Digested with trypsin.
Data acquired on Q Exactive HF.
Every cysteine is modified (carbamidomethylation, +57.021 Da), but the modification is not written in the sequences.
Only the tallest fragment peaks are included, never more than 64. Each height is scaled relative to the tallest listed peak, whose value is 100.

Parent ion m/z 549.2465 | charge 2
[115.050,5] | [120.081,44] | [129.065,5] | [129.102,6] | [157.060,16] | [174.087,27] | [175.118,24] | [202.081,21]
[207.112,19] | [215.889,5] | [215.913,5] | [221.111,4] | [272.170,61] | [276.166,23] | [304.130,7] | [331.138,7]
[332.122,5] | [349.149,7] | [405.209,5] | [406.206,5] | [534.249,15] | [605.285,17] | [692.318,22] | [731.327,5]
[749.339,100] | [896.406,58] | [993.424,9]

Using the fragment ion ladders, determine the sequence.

The precursor ion (m/z 549.2465, charge 2+) has a neutral mass of 1096.478 Da.

y ions read from the C-terminal end; the starting point is water plus a proton (19.018):
y1 175.118: +156.100 = R
y2 276.166: +101.048 = T
y3 405.209: +129.043 = E
y4 534.249: +129.040 = E
y5 605.285: +71.036 = A
y6 692.318: +87.033 = S
y7 749.339: +57.021 = G
y8 896.406: +147.067 = F
From the last y ion up to MH+: 201.08 = a gap that may be N + S (this step gives no order)

Starting from a proton (1.007), the b series reads from the N-terminus:
b2 202.081: +201.074 = a gap that may be N + S (this step gives no order)
b3 349.149: +147.068 = F

These steps get as far as [201.074]FGSAEETR, leaving the gaps open.

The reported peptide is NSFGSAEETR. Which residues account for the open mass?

NS weighs 201.075, for the gap of 201.074.
Calculated mass 1096.479 Da; observed 1096.478 Da.

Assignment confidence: very strong
Fragment ions:
120.081 imm F
174.087 a2
175.118 y1
202.081 b2
276.166 y2
331.138 b3-H2O
332.122 b3-NH3
349.149 b3
405.209 y3
534.249 y4
605.285 y5
692.318 y6
731.327 y7-H2O
749.339 y7
896.406 y8